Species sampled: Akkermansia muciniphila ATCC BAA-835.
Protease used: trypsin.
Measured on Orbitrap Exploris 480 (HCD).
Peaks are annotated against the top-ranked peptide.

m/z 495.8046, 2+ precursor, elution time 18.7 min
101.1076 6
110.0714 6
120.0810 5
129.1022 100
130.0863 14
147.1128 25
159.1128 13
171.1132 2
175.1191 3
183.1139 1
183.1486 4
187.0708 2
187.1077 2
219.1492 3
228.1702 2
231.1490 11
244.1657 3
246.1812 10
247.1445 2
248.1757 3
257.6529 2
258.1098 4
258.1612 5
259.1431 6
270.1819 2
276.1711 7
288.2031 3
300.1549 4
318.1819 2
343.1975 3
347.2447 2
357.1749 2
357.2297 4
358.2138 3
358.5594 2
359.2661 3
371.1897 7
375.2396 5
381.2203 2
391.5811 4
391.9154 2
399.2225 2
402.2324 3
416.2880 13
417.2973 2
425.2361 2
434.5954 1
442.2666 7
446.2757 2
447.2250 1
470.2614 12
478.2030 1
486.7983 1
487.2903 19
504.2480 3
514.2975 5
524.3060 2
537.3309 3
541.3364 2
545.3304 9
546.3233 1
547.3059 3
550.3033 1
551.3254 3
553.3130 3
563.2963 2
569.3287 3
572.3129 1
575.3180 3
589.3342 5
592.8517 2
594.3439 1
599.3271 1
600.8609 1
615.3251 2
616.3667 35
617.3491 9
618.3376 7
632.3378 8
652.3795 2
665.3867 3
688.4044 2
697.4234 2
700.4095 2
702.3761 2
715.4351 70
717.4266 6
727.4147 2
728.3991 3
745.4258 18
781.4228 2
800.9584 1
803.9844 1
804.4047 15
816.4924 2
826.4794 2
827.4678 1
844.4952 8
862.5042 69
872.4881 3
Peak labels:
101.11 → a1
120.08 → imm(F)
129.10 → y1-H2O
130.09 → y1-NH3
147.11 → y1
171.11 → VA internal
187.07 → EG internal
219.15 → FV-CO internal
228.17 → y2-H2O
246.18 → y2
247.14 → FV internal
248.18 → a2
258.11 → AEG internal
258.16 → b2-H2O
259.14 → b2-NH3
270.18 → GLV internal
276.17 → b2
300.15 → VAE internal
318.18 → FVA internal
347.24 → a3
357.17 → VAEG internal
357.23 → b3-H2O
358.21 → b3-NH3
359.27 → y3
371.19 → AEGL internal
375.24 → b3
399.22 → EGLV internal
416.29 → y4
446.28 → b4
447.23 → FVAE internal
486.80 → precursor-H2O++
487.29 → precursor-NH3++
545.33 → y5
575.32 → b5
616.37 → y6
632.34 → b6
697.42 → y7-H2O
715.44 → y7
717.43 → a7
727.41 → b7-H2O
728.40 → b7-NH3
745.43 → b7
826.48 → b8-H2O
827.47 → b8-NH3
844.50 → b8
862.50 → y8
Top candidate: KFVAEGLVK
Match confidence: 99%
Molecular formula: C47H79N11O12; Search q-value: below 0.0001; Protein match: uroporphyrinogen-III C-methyltransferase (Amuc_0896, B2UQJ4); Position in protein: 364-372; Observed mass: 989.595 Da